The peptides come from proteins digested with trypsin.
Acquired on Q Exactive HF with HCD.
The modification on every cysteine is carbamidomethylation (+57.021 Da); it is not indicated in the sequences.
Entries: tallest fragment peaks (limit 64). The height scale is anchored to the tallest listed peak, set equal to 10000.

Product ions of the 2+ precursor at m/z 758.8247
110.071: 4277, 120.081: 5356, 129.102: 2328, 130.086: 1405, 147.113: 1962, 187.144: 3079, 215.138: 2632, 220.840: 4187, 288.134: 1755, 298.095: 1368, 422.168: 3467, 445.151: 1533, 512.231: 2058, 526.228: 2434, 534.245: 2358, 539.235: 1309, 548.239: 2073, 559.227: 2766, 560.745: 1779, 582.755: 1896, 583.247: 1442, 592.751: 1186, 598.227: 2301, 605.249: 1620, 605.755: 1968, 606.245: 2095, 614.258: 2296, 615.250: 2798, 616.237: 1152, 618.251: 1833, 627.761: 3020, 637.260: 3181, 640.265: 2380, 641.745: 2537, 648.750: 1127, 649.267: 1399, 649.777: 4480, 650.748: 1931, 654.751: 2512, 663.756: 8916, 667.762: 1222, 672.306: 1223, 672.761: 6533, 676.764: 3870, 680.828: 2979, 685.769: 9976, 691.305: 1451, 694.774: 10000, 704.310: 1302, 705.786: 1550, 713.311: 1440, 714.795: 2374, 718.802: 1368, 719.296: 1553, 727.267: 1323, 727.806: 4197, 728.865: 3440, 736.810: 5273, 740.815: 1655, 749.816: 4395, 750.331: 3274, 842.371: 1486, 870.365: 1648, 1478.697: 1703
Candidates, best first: no peptide assigned